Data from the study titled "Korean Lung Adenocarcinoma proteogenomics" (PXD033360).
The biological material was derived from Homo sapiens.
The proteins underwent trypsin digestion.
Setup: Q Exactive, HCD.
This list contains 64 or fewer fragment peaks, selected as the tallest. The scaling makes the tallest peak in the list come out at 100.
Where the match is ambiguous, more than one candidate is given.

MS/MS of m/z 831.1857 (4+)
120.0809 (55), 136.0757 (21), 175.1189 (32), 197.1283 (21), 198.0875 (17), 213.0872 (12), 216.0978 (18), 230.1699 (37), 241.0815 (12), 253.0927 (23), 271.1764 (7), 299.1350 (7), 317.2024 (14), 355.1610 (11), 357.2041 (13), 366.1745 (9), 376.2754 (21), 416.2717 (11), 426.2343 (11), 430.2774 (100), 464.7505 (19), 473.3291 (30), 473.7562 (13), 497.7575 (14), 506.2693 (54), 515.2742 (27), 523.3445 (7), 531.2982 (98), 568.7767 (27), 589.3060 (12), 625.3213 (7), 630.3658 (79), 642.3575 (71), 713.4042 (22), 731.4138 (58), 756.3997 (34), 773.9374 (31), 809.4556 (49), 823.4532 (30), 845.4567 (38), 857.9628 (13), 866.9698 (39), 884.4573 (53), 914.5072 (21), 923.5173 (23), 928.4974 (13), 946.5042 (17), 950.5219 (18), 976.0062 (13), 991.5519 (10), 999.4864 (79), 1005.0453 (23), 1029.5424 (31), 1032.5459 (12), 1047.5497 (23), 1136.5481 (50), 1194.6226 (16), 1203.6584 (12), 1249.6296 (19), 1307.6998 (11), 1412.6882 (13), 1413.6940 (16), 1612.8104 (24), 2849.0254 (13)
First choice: [TMT6plex]-SVDVTNTTFLLM[Oxidation]AASIYLHDQNPDAALR (confidence 90%)
Molecular formula: C143[13C]4H234N37[15N]O47S
Mass error: +6.7 ppm
Share of listed intensity explained: 67%
Bond coverage: 20 of 27
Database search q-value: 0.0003
Protein match: Coatomer subunit epsilon (COPE, O14579)
Precursor neutral mass: 3320.714 Da
Order taken from the database: L11-A14, S15-I16, P23-D24, A25-L27
Labelled peaks:
120.08: immonium F
136.08: immonium Y
175.12: y1
198.09: int(TN-H2O)
213.09: int(PD)
216.10: int(TN)
230.17: cleaved tag
253.09: int(HD)
271.18: y2-NH3
317.20: b1
355.16: int(PDAA)
366.17: int(LHD)
416.27: b2
430.28: y4
531.30: b3
568.78: y10++
625.32: y11++
630.37: b4
642.36: y6
713.40: b5-H2O
731.41: b5
756.40: y7
845.46: b6
884.46: y8
928.50: b7-H2O
946.50: b7
999.49: y9
1029.54: b8-H2O
1047.55: b8
1136.55: y10
1194.62: b9
1249.63: y11
1307.70: b10
1412.69: y12
1413.69: y12 13C
1612.81: y14